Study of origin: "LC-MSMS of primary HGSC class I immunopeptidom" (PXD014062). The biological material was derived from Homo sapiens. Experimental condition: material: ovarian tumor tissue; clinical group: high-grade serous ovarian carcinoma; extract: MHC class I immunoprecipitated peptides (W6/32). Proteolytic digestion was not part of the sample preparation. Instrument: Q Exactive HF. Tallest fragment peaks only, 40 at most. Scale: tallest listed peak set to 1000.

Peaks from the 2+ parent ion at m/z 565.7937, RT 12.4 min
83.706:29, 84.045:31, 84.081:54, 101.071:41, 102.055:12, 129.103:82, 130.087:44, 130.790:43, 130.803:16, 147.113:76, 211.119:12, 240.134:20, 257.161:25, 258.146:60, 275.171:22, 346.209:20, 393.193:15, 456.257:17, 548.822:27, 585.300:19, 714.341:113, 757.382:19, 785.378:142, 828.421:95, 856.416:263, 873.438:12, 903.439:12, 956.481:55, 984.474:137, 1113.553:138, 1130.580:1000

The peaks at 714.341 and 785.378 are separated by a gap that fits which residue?
For a gap of 71.037, the match is alanine (A), with residue mass 71.037.

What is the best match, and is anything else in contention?
ARVEEEAAQK (0.99)

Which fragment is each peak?
84.045  imm(E-H2O)
84.081  imm(K-NH3)
101.071  imm(Q)
102.055  imm(E)
129.103  y1-H2O
130.087  y1-NH3
147.113  y1
211.119  b2-NH3
257.161  y2-H2O
258.146  y2-NH3
275.171  y2
346.209  y3
393.193  b7 2+
456.257  b4
585.300  b5
714.341  b6
757.382  a7
785.378  b7
828.421  a8
856.416  b8
903.439  y8
956.481  a9
984.474  b9
1130.580  precursor

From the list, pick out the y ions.
y1, y2, y3 and y8.

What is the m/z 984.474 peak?
That peak, m/z 984.474, is b9: the first 9 residues (ARVEEEAAQ), charge 1+.

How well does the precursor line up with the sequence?
Calculated m/z: 565.7937; error: +0.1 ppm.

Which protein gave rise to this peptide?
Myosin-9 (MYH9, P35579), residues 1090 to 1099.